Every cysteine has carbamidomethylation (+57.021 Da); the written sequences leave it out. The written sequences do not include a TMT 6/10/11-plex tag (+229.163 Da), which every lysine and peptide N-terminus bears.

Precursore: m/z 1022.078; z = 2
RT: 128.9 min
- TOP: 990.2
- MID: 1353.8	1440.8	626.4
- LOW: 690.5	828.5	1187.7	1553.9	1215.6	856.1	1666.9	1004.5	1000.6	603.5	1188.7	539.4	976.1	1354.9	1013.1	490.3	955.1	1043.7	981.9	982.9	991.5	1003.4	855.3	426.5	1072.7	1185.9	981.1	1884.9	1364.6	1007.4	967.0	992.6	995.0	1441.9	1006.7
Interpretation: M(ox)LLSPGGVSQPLTASLAR [90%]
Matched intensity: 23%
Backbone bonds with an ion: 5 of 17
From protein: Coiled-coil domain-containing protein 137 (CCDC137, Q6PK04)
Protein positions: 230-247
Organism: Homo sapiens
Neutral mass: 2042.141 Da
Residues the ladder does not order: M1-L2, P5-V8, S9-Q10, P11-R18
Assigned peaks: 490.3 [b_2], 603.5 [b_3], 690.5 [b_4], 828.5 [y_8], 1000.6 [b_8], 1187.7 [a_10], 1215.6 [b_10], 1353.8 [y_14], 1354.9 [y_14 isotope], 1440.8 [y_15], 1441.9 [y_15 isotope], 1553.9 [y_16]

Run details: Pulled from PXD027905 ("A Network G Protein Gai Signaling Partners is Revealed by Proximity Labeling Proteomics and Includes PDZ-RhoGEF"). Sample origin: Homo sapiens. Proteolysis: trypsin. MS instrument: Orbitrap Fusion | fragmentation: CID. Expect fragment mass errors of up to 0.5 m/z.